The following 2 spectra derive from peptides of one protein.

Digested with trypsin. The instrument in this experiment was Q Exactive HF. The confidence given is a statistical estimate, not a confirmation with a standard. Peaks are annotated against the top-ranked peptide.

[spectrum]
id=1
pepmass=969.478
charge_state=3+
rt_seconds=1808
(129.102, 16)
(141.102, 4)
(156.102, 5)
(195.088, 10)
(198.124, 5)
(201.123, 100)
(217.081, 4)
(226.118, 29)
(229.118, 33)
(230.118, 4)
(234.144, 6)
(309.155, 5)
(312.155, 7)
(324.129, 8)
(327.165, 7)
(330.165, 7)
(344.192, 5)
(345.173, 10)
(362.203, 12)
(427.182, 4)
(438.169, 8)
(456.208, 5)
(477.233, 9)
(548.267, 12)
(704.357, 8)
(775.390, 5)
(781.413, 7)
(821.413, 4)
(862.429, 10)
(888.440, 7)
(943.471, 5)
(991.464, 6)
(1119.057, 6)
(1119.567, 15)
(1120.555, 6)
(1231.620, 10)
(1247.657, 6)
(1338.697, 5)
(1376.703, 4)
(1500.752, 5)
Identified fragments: 201.12 -> a2, 229.12 -> b2, 226.12 -> internal PQ, 129.10 -> y1-H2O, 1119.57 -> y11, 548.27 -> y5, 362.20 -> y3, 1231.62 -> y24 2+, 345.17 -> y3-NH3, 862.43 -> y9, 477.23 -> y4, 704.36 -> y7, 327.17 -> internal PQT, 312.16 -> b3-H2O, 330.17 -> b3, 234.14 -> y2, 1119.06 -> y22 2+, 1247.66 -> y12, 991.46 -> y10, 344.19 -> y3-H2O, 309.16 -> internal PQT-H2O, 198.12 -> internal PQ-CO, 456.21 -> internal PQTE, 775.39 -> y8, 217.08 -> internal TD, 1376.70 -> y13, 230.12 -> y4-H2O 2+, 427.18 -> b4-H2O
Putative peptide: DITDPQTESSASGLKEKKESAGVADQSK
Reliability: 99%

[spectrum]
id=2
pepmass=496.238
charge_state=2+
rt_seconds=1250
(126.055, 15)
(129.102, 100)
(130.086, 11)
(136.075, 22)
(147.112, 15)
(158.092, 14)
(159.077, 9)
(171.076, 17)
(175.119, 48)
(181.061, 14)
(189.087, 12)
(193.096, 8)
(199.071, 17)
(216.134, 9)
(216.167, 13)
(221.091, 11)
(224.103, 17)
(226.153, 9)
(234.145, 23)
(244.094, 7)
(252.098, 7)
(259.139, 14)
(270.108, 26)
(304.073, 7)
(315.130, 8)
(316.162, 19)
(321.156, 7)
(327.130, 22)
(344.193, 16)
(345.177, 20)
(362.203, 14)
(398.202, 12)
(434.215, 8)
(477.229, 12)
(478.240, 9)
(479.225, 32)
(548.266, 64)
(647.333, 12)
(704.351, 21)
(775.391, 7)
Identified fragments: 129.10 -> y1-H2O, 548.27 -> y5, 270.11 -> b3-H2O, 234.15 -> y2, 327.13 -> b4-H2O, 704.35 -> y7, 345.18 -> y3-NH3, 199.07 -> b2-H2O, 344.19 -> y3-H2O, 147.11 -> y1, 362.20 -> y3, 477.23 -> y4, 189.09 -> a2, 647.33 -> y6, 130.09 -> y1-NH3, 216.13 -> y2-H2O, 159.08 -> internal SA, 315.13 -> internal ADQ, 244.09 -> internal DQ, 775.39 -> y8
Putative peptide: ESAGVADQSK
Reliability: 99%

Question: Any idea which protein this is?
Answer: Uncharacterized protein (ALT_7915, A0AAN5YU92, Aspergillus lentulus).

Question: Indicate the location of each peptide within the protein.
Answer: DITDPQTESSASGLKEKKESAGVADQSK (75-102), ESAGVADQSK (93-102).

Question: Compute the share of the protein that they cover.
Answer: Of the 158 residues in the protein, the peptides cover 28, or 18%.